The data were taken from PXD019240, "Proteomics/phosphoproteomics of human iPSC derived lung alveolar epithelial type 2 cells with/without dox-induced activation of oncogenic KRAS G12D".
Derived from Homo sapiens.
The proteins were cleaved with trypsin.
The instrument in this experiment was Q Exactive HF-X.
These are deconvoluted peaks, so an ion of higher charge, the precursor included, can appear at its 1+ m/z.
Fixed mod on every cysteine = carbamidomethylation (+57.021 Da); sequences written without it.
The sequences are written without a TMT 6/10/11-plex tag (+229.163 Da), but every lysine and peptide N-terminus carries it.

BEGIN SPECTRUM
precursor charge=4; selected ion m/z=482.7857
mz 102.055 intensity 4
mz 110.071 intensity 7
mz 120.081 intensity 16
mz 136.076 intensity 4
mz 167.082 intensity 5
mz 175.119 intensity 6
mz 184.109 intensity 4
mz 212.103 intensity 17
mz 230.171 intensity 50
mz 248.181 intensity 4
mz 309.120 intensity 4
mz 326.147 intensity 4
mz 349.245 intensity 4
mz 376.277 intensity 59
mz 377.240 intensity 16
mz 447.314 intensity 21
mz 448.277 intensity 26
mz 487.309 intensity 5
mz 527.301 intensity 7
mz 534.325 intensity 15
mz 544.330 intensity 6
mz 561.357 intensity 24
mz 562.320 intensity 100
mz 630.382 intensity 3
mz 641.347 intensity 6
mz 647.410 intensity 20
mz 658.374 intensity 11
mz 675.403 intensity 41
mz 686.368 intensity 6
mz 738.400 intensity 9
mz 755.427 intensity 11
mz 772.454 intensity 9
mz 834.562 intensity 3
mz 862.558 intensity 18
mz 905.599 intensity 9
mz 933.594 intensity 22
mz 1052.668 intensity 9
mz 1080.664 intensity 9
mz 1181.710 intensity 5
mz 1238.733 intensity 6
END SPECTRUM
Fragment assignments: 376.277 (y1 +K), 561.357 (y3 +GQ), 862.558 (b4), 933.594 (b5 +A), 1080.664 (b6 +F), 1181.710 (b7 +T), 1238.733 (b8 +G), 487.309 (y2-NH3), 544.330 (y3-NH3), 834.562 (a4), 905.599 (a5), 1052.668 (a6), 647.410 (int AFKA), 102.055 (immonium E), 120.081 (immonium F), 230.171 (cleaved tag)
Leading candidate: GAFKAFTGEGQK
Conf.: high, 99%
Modifications: only the fixed ones
Monoisotopic mass: 1927.1136 Da
Explained intensity: 44%
From protein: NSFL1 cofactor p47 (NSFL1C, Q9UNZ2)
Taxon: Homo sapiens
Order not fixed by the main ion series: G1-K4, G10-Q11